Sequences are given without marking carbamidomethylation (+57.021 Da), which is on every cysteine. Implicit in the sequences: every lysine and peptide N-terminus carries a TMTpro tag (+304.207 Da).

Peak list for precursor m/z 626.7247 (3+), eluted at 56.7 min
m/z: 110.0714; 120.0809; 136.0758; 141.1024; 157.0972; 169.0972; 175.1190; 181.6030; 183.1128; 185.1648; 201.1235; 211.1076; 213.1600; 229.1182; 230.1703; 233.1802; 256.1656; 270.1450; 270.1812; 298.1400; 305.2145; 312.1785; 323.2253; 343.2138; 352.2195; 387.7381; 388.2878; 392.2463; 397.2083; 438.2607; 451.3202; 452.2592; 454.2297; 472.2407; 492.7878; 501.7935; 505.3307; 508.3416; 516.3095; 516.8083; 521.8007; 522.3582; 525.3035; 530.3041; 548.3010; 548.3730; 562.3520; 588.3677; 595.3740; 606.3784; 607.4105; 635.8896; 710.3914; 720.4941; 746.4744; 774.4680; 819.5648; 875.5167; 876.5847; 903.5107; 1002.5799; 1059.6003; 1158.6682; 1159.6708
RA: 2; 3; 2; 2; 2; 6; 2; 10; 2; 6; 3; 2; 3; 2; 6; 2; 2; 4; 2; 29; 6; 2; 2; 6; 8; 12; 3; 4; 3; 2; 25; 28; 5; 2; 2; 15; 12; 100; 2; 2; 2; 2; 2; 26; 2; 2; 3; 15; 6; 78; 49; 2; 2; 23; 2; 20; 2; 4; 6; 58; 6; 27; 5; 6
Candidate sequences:
#1 SITPAEVGVLVGK | very strong
PTMs: only the fixed ones
Monoisotopic mass: 1877.1483 Da
Explained intensity: 76%
Bonds covered: 12 of 12
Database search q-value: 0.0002
Protein: Profilin-1 (Pfn1, P62962)
Observed mass: 1877.152 Da
Specificity: one end was not made by the enzyme
Order not shown by the fragments: none
What each peak is: 141.1024 = int PA-CO; 157.0972 = int VG; 169.0972 = int PA; 185.1648 = int VL-CO; 201.1235 = int EV-CO; 211.1076 = int EV-H2O; 213.1600 = int VL; 229.1182 = int EV; 256.1656 = int VGV; 270.1450 = int TPA; 270.1812 = int GVL; 298.1400 = int PAE; 305.2145 = whole tag; 392.2463 = b1; 397.2083 = int PAEV; 451.3202 = y1; 454.2297 = int PAEVG; 505.3307 = b2; 508.3416 = y2; 588.3677 = y9++; 606.3784 = b3; 607.4105 = y3; 720.4941 = y4; 746.4744 = a5; 774.4680 = b5; 819.5648 = y5; 875.5167 = a6; 876.5847 = y6; 903.5107 = b6; 1002.5799 = b7; 1059.6003 = b8; 1158.6682 = b9; 1159.6708 = b9 iso1

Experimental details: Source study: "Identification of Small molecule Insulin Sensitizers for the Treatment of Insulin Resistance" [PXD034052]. In terms of species, the sample is from Mus musculus. Sample conditions: multiplex: pooled TMTpro-16plex channels of mixed experimental conditions. The protein sample was treated with trypsin for digestion. Note that the data were acquired on Orbitrap Eclipse with HCD fragmentation.